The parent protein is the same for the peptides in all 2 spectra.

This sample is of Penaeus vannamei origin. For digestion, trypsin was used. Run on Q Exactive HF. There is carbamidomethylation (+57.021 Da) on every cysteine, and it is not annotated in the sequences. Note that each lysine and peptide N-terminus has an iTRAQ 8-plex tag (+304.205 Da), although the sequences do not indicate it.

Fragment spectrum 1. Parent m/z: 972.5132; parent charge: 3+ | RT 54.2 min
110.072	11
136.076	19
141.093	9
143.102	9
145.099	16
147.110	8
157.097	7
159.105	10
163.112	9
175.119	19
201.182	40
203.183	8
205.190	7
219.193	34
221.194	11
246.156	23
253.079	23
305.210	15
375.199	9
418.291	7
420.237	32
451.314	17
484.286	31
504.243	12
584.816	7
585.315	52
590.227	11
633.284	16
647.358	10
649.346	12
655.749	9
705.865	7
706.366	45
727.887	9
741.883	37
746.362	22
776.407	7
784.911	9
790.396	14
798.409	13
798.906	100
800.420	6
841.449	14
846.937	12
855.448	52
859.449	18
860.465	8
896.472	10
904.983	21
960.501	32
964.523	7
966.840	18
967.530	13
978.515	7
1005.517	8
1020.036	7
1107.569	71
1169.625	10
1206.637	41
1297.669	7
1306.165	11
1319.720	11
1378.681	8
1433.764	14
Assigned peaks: y1 (175.119) | y2 (246.156) | cleaved tag (305.210) | y3 (375.199) | b1 (420.237) | b3^2 (484.286) | y4 (504.243) | b5^2 (585.315) | y5 (633.284) | b6^2 (649.346) | b7^2 (706.366) | b8^2 (741.883) | y6 (746.362) | b9-17^2 (790.396) | b9^2 (798.906) | y7-18 (841.449) | b10-17^2 (846.937) | b10^2 (855.448) | y7 (859.449) | b11-17^2 (896.472) | b11^2 (904.983) | y8 (960.501) | parent-17^3 (966.840) | b12^2 (978.515) | b13-18^2 (1020.036) | y9 (1107.569) | b5 (1169.625) | y10 (1206.637) | y11 (1319.720) | y12 (1433.764)
Peptide matches:
1) DKDSDQNANLVFTILEEEAR, probability 99%

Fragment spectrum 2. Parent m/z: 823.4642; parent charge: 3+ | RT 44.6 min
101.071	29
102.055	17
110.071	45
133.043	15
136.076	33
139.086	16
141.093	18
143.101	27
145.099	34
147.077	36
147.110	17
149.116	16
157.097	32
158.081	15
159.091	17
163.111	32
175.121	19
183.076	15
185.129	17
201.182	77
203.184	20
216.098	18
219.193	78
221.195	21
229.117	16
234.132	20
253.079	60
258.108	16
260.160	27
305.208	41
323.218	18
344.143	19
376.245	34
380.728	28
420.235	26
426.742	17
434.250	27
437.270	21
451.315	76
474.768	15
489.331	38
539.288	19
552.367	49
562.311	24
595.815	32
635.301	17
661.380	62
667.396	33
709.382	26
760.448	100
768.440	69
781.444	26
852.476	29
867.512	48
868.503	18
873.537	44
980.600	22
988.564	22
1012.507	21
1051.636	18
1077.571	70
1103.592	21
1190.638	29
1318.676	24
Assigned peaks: imm Q (101.071) | imm E (102.055) | LDD internal (344.143) | b1 (434.250) | y1 (451.315) | y2 (552.367) | b2 (562.311) | b3 (661.380) | y3 (667.396) | b4 (760.448) | y4 (768.440) | y5 (867.512) | b5 (873.537) | y6 (980.600) | b6 (988.564) | y7 (1051.636) | b7 (1103.592) | b8 (1190.638) | b9 (1318.676)
Peptide matches:
1) EQVVLDDSQVAIVTDTK, probability 99%

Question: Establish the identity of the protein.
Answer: Putative fat-like cadherin-related tumor suppressor-like isoform X7 (C7M84_025197, A0A423TYV5).